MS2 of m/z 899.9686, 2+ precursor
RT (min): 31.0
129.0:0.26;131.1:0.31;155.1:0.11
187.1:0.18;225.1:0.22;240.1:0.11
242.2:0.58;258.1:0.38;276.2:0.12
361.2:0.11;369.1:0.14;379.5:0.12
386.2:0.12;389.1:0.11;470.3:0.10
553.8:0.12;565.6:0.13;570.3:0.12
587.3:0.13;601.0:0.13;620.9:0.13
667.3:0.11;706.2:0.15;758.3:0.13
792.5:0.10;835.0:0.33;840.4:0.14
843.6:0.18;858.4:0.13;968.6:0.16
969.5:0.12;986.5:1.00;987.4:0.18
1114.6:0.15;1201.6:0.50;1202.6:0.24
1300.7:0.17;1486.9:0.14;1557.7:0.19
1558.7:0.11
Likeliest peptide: IQAGEVSQPSREQLEK
Reliability: confident
Backbone bonds with an ion: 8 of 15 | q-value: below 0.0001 | Protein's organism: Mus musculus | Measured neutral mass: 1797.923 Da | Order not fixed by the main ion series: G4-E5, P9-L14, E15-K16
Ions assigned: {"y2 +EK": 276.2, "y8": 986.5, "y9 +Q": 1114.6, "y10 +S": 1201.6, "y11 +V": 1300.7, "y13 +GE": 1486.9, "y14 +A": 1557.7, "y15²⁺ +Q": 843.6, "b2 +IQ": 242.2, "y1-H2O": 129.0, "y2-H2O": 258.1, "y8-H2O": 968.6, "b2-NH3": 225.1, "b7-H2O": 667.3, "a6": 570.3, "y8 iso1": 987.4, "y10 iso1": 1202.6, "y14 iso1": 1558.7}

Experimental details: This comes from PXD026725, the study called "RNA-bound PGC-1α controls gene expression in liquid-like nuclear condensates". The sample was sourced from Mus musculus. Proteolysis: trypsin. The fragment scans are low resolution (about ±0.5 m/z).